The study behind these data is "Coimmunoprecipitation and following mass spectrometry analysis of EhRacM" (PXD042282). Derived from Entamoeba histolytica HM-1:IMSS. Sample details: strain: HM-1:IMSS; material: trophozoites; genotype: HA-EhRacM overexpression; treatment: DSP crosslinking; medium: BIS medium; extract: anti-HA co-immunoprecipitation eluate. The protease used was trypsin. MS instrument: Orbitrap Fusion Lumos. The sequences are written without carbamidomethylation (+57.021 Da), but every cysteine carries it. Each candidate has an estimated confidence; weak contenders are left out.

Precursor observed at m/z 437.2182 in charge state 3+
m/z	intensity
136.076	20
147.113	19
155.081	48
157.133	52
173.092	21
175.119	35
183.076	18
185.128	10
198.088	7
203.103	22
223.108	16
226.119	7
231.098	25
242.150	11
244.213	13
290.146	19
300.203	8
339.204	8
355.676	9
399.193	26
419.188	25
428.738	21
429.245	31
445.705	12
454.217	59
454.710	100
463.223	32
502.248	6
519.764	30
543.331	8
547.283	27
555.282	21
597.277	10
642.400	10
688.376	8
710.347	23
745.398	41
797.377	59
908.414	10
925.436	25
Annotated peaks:
| m/z | ion |
|---|---|
| 454.710 | y7-NH3^2 |
| 797.377 | y6 |
| 454.217 | y7-H2O^2 |
| 157.133 | int. AI-CO |
| 175.119 | y1 |
| 463.223 | y7^2 |
| 519.764 | y8^2 |
| 547.283 | y4 |
| 399.193 | y6^2 |
| 925.436 | y7 |
| 419.188 | y3 |
| 710.347 | y5 |
| 555.282 | y9^2 |
| 173.092 | a2 |
| 136.076 | immonium Y |
| 290.146 | y2 |
| 183.076 | b2-H2O |
| 242.150 | int. IQ |
| 908.414 | y7-NH3 |
| 185.128 | int. AI |
| 355.676 | y5^2 |
Leading candidate: EAAIQSYKEDR 99%
Modifications: none; Precursor error: +1.4 ppm; Intensity explained: 67%; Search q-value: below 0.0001; Species: Entamoeba histolytica; Order not shown by the fragments: E1-A2